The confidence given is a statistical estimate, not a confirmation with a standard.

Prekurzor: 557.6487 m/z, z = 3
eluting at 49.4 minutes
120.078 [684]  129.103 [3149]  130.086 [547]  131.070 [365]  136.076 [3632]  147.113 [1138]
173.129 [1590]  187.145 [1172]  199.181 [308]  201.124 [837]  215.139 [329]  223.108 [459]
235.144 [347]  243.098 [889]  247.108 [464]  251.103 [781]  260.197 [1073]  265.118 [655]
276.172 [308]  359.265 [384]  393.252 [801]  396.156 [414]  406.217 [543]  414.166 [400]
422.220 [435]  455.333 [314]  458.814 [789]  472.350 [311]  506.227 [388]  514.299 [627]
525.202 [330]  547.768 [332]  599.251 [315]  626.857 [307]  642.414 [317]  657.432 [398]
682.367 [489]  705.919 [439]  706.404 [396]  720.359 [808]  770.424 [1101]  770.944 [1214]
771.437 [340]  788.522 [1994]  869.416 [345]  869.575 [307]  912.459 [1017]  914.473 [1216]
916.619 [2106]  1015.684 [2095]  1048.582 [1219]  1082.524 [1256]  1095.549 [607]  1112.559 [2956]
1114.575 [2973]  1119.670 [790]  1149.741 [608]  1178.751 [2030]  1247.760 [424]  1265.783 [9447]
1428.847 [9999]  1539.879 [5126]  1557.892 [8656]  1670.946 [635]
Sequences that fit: {"[+42.0106]-AEYSYVKSTKLVLK": "confident, 99%"}
Chemical formula: C78H127N17O23
Share of listed intensity explained: 65%
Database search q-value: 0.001
From protein: Protein FRG1 (FRG1, Q14331)
Taxon: Homo sapiens
Measured neutral mass: 1669.924 Da
Interpreted peaks:
- 1428.847: y12
- 1265.783: y11
- 1557.892: y13
- 1539.879: y13-H2O
- 136.076: Y immonium
- 129.103: y1-H2O
- 916.619: y8
- 1015.684: y9
- 1178.751: y10
- 788.522: y7
- 147.113: y1
- 260.197: y2
- 243.098: b2
- 458.814: y8²⁺
- 251.103: int YS
- 1670.946: prec
- 130.086: y1-NH3
- 223.108: int YS-CO
- 705.919: y12-H2O²⁺
- 396.156: int YSY-H2O
- 414.166: int YSY
- 359.265: y3
- 472.350: y4

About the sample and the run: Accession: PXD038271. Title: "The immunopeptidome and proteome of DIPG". Taxon: Homo sapiens. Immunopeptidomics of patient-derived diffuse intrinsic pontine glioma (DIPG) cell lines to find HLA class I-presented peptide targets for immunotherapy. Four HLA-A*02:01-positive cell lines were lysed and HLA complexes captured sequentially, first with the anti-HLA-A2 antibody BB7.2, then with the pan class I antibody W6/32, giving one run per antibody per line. Sample conditions: strain: SU-DIPG35; material: cultured cells; health: diffuse intrinsic pontine glioma; medium: tumor stem medium; extract: HLA-A2 peptide pull-down (BB7.2); method: Q Exactive Plus, nanoLC-MS/MS DDA. No enzymatic digestion preceded the measurement of these peptides.